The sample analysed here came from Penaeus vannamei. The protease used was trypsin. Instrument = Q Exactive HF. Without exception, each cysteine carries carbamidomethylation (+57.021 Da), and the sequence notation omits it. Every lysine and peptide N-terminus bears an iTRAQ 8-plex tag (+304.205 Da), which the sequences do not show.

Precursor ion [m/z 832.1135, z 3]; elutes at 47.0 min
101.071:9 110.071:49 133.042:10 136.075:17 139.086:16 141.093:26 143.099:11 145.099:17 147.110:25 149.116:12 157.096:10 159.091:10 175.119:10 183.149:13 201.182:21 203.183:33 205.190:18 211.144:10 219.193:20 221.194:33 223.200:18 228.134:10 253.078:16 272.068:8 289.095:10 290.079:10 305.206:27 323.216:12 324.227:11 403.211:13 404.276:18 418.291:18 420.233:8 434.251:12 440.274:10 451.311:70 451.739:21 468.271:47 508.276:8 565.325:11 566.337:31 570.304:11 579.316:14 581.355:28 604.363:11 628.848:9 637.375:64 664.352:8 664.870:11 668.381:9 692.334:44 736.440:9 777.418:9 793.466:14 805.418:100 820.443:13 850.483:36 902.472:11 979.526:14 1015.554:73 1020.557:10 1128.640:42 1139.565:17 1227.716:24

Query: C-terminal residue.
Residue: lysine (K).

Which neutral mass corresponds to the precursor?
From (m/z − 1.00728) × 3 we get 2493.319 Da.

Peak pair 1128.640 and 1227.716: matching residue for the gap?
For a gap of 99.076, the match is valine (V), with residue mass 99.068.

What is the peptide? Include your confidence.
EEELPILVQCEGGVADK
Posterior probability: 99%

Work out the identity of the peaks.
451.31: y1 +K
566.34: y2 +D
637.38: y3 +A
736.44: y4 +V
793.47: y5 +G
850.48: y6 +G
979.53: y7 +E
1139.57: y8 +C
434.25: b1 +E
692.33: b3 +EE
805.42: b4 +L
902.47: b5 +P
1015.55: b6 +I
1128.64: b7 +L
1227.72: b8 +V
664.35: a3
777.42: a4
157.10: int GV
183.15: int LP-CO
211.14: int LP
228.13: int VQ
272.07: int CE-H2O
289.10: int QC
290.08: int CE
324.23: int LPI
101.07: imm Q
133.04: imm C(cam)

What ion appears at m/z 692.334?
m/z 692.334: b3, the first 3 residues (EEE), charge 1+.

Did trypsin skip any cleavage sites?
No site was missed.

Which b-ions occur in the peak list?
b1, b3, b4, b5, b6, b7 and b8.

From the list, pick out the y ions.
y1, y2, y3, y4, y5, y6, y7 and y8.